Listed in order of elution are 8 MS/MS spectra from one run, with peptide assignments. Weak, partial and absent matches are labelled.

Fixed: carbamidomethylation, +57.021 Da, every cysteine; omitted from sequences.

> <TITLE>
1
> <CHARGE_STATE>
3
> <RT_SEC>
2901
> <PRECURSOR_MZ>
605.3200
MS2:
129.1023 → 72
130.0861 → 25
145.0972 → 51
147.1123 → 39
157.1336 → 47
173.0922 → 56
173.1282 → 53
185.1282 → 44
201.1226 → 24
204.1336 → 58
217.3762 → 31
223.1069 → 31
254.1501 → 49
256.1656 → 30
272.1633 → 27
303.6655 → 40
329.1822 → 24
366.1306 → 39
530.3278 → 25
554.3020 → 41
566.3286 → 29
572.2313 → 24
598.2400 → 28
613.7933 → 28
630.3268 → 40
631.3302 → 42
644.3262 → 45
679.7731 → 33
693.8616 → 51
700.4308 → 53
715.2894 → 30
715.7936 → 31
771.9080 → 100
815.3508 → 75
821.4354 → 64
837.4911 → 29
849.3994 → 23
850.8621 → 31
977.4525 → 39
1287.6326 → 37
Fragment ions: 147.11 -> y1+ +K; 204.13 -> y2+ +G; 530.33 -> y5+ +VNL; 700.43 -> y7+ +GL; 837.49 -> y8+ +H; 1287.63 -> y12+; 644.33 -> y12++; 693.86 -> y13++ +V; 771.91 -> y15++ +GV; 821.44 -> y16++ +V; 173.09 -> b2+ +AT; 272.16 -> b3+ +V; 329.18 -> b4+ +G; 849.40 -> b9+; 977.45 -> b10+ +Q; 129.10 -> y1-H2O+; 130.09 -> y1-NH3+; 254.15 -> b3-H2O+; 566.33 -> b7-H2O+; 145.10 -> a2+; 173.13 -> int(TV-CO); 201.12 -> int(TV); 256.17 -> int(VGV)
Top candidate: ATVGVVGNEQHGLVNLGK with a sodium ion in place of a proton (+21.982 Da); the site is not settled
How sure: 90%

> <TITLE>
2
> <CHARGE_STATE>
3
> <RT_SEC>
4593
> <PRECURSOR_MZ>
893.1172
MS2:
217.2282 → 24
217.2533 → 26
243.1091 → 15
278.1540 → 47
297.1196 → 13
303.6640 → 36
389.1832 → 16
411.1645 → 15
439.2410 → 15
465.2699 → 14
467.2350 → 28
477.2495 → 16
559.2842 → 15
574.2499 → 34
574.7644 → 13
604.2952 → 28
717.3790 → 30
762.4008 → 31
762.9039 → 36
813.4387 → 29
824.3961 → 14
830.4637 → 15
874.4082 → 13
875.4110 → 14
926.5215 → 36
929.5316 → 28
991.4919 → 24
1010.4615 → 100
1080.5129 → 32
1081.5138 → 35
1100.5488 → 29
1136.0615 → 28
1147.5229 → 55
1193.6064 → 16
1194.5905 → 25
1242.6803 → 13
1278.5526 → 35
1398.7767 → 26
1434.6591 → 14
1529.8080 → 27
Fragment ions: 278.15 -> y2+ +MK; 477.25 -> y4+ +AQ; 824.40 -> y7+ +EFA; 1010.46 -> y9+ +GE; 1147.52 -> y10+ +H; 1278.55 -> y11+ +M; 1434.66 -> y13+ +GV; 874.41 -> y16++ +LAE; 467.24 -> b4+; 604.30 -> b5+ +H; 717.38 -> b6+ +L; 830.46 -> b7+ +I; 929.53 -> b8+ +V; 465.27 -> b8++; 1242.68 -> b11+ +LAE; 1398.78 -> b13+ +GV; 1529.81 -> b14+ +M; 991.49 -> b18++; 1100.55 -> b20++ +FA; 1136.06 -> b21++ +A; 389.18 -> y3-NH3+; 813.44 -> b7-NH3+; 439.24 -> a4+
Top candidate: SKNHHLIVLAEGVMHGEEFAAQMK via the M+1 peak
How sure: 99%
Elemental formula: C117H186N34O34S2
Monoisotopic mass: 2675.3312 Da
Explained intensity: 61%
Bonds covered: 14 of 23
Order not shown by the fragments: S1-H4, L9-E11, G12-V13, G16-E17, F19-A20, M23-K24

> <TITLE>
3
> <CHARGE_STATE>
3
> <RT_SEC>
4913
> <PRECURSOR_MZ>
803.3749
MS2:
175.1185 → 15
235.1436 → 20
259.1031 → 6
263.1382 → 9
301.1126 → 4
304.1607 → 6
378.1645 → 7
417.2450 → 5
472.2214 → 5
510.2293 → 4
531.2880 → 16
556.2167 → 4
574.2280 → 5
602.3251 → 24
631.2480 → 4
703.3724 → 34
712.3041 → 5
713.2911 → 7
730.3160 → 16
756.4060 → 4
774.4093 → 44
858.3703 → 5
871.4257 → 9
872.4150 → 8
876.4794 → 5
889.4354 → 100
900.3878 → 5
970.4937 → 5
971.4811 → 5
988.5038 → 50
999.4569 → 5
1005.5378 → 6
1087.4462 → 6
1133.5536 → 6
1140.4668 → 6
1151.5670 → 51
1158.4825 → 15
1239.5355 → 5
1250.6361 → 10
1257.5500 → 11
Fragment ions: 175.12 -> y1+ +R; 304.16 -> y2+ +E; 417.25 -> y3+ +L; 531.29 -> y4+ +N; 602.33 -> y5+ +A; 703.37 -> y6+ +T; 774.41 -> y7+ +A; 889.44 -> y8+ +D; 988.50 -> y9+ +V; 1151.57 -> y10+ +Y; 1250.64 -> y11+ +V; 259.10 -> b3+ +SGN; 574.23 -> b6+ +PSM; 631.25 -> b7+ +G; 730.32 -> b8+ +V; 858.37 -> b10+ +GA; 1087.45 -> b13+ +GN[Deamidated]G; 1158.48 -> b14+ +A; 1257.55 -> b15+ +V; 756.41 -> y7-H2O+; 871.43 -> y8-H2O+; 872.42 -> y8-NH3+; 970.49 -> y9-H2O+; 971.48 -> y9-NH3+; 1133.55 -> y10-H2O+; 556.22 -> b6-H2O+; 712.30 -> b8-H2O+; 713.29 -> b8-NH3+; 1140.47 -> b14-H2O+; 1239.54 -> b15-H2O+; 235.14 -> int(VY-CO); 263.14 -> int(VY); 301.11 -> int(GAGN[Deamidated]); 378.16 -> int(YVD); 472.22 -> int(PSMGV)
Top candidate: SGNPSMGVGAGN[Deamidated]GAVYVDATANLER
How sure: 95%
Elemental formula: C99H158N30O38S
Monoisotopic mass: 2407.1074 Da
Explained intensity: 95%
Bonds covered: 17 of 24
Order not shown by the fragments: S1-N3, P4-M6, G9-A10, G11-G13

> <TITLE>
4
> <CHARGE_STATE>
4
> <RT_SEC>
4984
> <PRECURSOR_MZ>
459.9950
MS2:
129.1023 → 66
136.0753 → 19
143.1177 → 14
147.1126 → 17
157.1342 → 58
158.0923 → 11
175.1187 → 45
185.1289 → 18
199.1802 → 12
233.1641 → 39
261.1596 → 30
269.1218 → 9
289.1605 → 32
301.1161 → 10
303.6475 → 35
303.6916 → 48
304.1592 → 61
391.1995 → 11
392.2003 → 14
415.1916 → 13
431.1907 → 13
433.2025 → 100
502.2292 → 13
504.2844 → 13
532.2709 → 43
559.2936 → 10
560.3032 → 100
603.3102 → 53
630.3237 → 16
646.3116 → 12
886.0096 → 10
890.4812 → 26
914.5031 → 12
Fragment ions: 175.12 -> y1+ +R; 304.16 -> y2+ +E; 433.20 -> y3+ +E; 532.27 -> y4+ +V; 603.31 -> y5+ +A; 261.16 -> b2+ +FL; 890.48 -> b8+; 158.09 -> y1-NH3+; 415.19 -> y3-H2O+; 233.16 -> a2+; 157.13 -> int(AI-CO); 185.13 -> int(AI); 431.19 -> int(PGFE); 502.23 -> int(PGFEA)
Top candidate: FLKPGFEAITEAVEER via the M+1 peak
How sure: 90%
Elemental formula: C84H130N20O26
Monoisotopic mass: 1834.9465 Da
Explained intensity: 53%
Bonds covered: 7 of 15
Order not shown by the fragments: F1-L2, K3-A8, I9-E11

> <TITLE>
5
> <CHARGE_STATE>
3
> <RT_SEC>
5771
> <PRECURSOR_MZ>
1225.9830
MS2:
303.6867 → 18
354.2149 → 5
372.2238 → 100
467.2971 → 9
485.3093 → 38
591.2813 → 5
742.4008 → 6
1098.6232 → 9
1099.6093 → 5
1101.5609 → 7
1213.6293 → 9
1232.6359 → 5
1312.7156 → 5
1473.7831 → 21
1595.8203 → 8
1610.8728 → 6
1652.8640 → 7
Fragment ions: 372.22 -> y3+ +PQK; 742.40 -> y6+ +QEI; 1098.62 -> y10+; 1213.63 -> y11+ +D; 1312.72 -> y12+ +V; 1610.87 -> y15+ +GQL; 1652.86 -> y31++; 485.31 -> b4+; 1473.78 -> b14+; 354.21 -> y3-H2O+; 467.30 -> b4-H2O+
Top candidate: IKKDPSTAADVFSLPHDQLGQLVDSGVIQEIPQK via the M+2 peak
How sure: 40%
Runners-up: IKKDPSTAADVFSLPHDQ[Deamidated]LGQLVDSGVIQEIPQK via the M+1 peak 40%; IKKDPSTAADVFSLPHDQLGQ[Deamidated]LVDSGVIQEIPQK via the M+1 peak 5%
A deamidated peptide is hard to tell from a heavier isotope of the unmodified one.

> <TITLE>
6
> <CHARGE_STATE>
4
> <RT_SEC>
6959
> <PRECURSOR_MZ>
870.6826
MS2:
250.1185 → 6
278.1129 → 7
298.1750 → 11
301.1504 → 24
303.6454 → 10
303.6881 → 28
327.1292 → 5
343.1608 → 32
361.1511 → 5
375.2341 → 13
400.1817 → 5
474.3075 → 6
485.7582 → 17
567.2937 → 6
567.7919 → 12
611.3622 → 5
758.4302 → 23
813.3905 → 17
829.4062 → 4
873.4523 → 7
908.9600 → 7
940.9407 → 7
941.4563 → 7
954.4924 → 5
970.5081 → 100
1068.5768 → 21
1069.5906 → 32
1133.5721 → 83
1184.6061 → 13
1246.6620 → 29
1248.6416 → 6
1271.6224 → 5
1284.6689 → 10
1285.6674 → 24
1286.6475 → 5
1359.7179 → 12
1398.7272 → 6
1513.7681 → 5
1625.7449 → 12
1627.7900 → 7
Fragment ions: 375.23 -> y3+ +SIR; 474.31 -> y4+ +V; 611.36 -> y5+ +H; 758.43 -> y6+ +F; 873.45 -> y7+ +D; 970.51 -> y8+ +P; 485.76 -> y8++; 1133.57 -> y9+ +Y; 567.29 -> y9++; 1246.66 -> y10+ +I; 908.96 -> y16++; 301.15 -> b3+ +SVN; 1513.77 -> y13-NH3+; 250.12 -> int(NY-CO); 278.11 -> int(NY); 400.18 -> int(LN[Deamidated]GN)
Top candidate: SVNYTATQLENTIDLN[Deamidated]GNGNLIYPDFHVSIR
How sure: 40%
Runners-up: SVNYTATQLENTIDLNGN[Deamidated]GNLIYPDFHVSIR 40%; SVNYTATQLENTIDLNGNGN[Deamidated]LIYPDFHVSIR 5%

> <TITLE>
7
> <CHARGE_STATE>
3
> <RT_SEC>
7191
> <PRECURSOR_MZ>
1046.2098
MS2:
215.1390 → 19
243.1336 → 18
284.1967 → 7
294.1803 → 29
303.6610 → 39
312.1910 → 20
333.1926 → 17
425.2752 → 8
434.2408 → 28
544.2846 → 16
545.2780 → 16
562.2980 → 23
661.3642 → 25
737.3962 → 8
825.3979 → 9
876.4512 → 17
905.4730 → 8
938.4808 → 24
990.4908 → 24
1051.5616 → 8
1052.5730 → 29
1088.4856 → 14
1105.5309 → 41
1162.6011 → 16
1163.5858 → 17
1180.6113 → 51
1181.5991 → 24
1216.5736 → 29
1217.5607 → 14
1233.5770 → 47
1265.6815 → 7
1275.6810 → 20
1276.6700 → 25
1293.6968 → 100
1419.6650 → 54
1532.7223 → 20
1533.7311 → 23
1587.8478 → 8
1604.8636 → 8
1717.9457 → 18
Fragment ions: 333.19 -> y2+ +WK; 434.24 -> y3+ +T; 562.30 -> y4+ +Q; 661.36 -> y5+ +V; 876.45 -> y7+ +SQ; 990.49 -> y8+ +N; 1105.53 -> y9+ +D; 1233.58 -> y10+ +Q; 1419.67 -> y11+ +W; 1532.72 -> y12+ +I; 243.13 -> b2+ +EL; 905.47 -> b8+; 1052.57 -> b9+ +F; 1180.61 -> b10+ +Q; 1293.70 -> b11+ +L; 1604.86 -> b14+ +PTI; 1717.95 -> b15+ +I; 544.28 -> y4-H2O+; 545.28 -> y4-NH3+; 1088.49 -> y9-NH3+; 1216.57 -> y10-NH3+; 1162.60 -> b10-H2O+; 1163.59 -> b10-NH3+; 1275.68 -> b11-H2O+; 1276.67 -> b11-NH3+; 737.40 -> b13-H2O++; 1587.85 -> b14-NH3+; 215.14 -> a2+; 284.20 -> int(LLG); 294.18 -> int(LPT-H2O); 312.19 -> int(LPT); 425.28 -> int(LPTI); 1533.73 -> y12+ M+1
Top candidate: ELLGLQNHFQLPTIIWQDNSQVQTWK
How sure: 99%
Elemental formula: C144H218N38O41
Monoisotopic mass: 3135.6142 Da
Explained intensity: 86%
Bonds covered: 15 of 25
Termini: one end was not made by the enzyme
Order not shown by the fragments: E1-L2, L3-H8, P12-I14, S20-Q21, W25-K26

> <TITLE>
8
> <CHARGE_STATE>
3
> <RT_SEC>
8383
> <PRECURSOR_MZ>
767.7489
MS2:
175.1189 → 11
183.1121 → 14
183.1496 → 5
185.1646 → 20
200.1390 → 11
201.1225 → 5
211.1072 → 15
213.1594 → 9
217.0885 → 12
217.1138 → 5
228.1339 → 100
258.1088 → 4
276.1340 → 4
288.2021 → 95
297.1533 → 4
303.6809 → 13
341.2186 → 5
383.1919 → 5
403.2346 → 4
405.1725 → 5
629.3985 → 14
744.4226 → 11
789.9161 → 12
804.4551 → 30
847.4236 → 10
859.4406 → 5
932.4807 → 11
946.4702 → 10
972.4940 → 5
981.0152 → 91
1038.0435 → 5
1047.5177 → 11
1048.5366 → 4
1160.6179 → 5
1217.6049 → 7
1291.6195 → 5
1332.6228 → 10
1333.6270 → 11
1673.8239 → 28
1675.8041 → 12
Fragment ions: 175.12 -> y1+ +R; 288.20 -> y2+ +L; 403.23 -> y3+ +D; 629.40 -> y5+ +IL; 744.42 -> y6+ +D; 859.44 -> y7+ +D; 946.47 -> y8+ +S; 1047.52 -> y9+ +T; 1160.62 -> y10+ +L; 847.42 -> y15++; 932.48 -> y17++ +GI; 981.02 -> y18++ +P; 228.13 -> b2+ +IN; 341.22 -> b3+ +I; 972.49 -> y18-NH3++; 211.11 -> b2-NH3+; 200.14 -> a2+; 185.16 -> int(LV-CO); 213.16 -> int(LV); 405.17 -> int(PGID[Cation:Na])
Top candidate: INIPGIDSPLVLTSDDILDLR with a sodium ion in place of a proton (+21.982 Da) (unlocalised)
How sure: 90%

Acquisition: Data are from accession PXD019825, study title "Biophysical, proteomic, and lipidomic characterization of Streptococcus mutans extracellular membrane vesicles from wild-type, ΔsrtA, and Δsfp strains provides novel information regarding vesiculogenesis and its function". Sample organism: Streptococcus mutans serotype C. Sample details: material: cytoplasmic membrane; medium: Terleckyj defined medium; genotype: wild type. Protease for the digest: trypsin. Instrument for these spectra: Q Exactive HF.